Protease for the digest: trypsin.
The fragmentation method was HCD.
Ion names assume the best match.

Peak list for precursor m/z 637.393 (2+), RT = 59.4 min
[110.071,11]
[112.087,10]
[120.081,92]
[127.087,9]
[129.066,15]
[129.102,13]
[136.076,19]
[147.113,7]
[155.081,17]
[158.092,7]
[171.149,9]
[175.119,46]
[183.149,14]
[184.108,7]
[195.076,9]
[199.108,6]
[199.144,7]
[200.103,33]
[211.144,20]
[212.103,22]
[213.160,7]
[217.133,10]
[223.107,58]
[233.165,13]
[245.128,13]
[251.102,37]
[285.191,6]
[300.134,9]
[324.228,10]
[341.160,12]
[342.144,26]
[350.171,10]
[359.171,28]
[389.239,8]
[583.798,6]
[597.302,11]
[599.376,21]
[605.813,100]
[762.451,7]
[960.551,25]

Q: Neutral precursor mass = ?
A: By the relation M = (m/z − 1.00728) × 2, M is 1272.771 Da.

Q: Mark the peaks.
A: y1-H2O (129.102), imm. Y (136.076), y1 (147.113), a2 (223.107), b2 (251.102), internal-IIP (324.228), b3 (350.171), y3 (389.239), y5 (599.376)

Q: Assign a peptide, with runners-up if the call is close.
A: SYVVIIPIIEK
Match probability: 99%